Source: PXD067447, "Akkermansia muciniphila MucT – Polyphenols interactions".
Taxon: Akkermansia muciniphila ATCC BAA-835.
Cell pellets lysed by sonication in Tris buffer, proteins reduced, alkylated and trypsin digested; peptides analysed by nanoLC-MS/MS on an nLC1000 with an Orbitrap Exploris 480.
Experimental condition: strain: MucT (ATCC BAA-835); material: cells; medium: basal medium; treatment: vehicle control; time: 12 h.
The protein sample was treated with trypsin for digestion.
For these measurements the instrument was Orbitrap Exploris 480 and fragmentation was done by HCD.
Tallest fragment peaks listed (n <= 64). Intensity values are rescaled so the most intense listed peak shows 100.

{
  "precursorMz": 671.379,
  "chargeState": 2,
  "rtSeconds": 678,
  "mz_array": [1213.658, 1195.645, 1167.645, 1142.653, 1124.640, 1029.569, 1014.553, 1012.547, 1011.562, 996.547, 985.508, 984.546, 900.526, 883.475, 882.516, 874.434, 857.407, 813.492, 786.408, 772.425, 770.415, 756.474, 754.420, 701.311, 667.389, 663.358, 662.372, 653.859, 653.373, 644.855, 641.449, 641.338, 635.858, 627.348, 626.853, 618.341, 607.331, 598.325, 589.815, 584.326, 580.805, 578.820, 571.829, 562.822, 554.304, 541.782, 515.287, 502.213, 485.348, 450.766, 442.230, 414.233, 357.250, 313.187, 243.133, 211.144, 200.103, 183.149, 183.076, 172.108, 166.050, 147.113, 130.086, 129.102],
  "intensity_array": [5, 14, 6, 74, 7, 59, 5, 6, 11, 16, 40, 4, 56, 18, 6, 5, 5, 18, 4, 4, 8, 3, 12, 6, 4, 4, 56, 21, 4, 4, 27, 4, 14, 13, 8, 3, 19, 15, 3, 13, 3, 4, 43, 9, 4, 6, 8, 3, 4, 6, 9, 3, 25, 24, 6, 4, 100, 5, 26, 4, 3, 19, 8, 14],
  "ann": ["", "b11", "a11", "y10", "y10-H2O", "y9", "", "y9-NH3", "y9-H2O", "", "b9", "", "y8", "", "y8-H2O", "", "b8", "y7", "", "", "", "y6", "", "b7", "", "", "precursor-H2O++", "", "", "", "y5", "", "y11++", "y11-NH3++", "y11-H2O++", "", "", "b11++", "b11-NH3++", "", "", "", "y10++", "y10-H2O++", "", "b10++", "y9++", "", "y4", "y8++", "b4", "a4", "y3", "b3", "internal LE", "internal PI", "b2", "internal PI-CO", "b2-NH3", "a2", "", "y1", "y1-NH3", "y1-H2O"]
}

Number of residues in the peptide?
It contains 12 residues.

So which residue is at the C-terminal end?
Lysine (K).

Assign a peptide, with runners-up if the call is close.
AQLESGDRKPIK
Match probability: 99%

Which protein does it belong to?
Small ribosomal subunit protein uS19 (rpsS, B2UMT6), residues 21 to 32.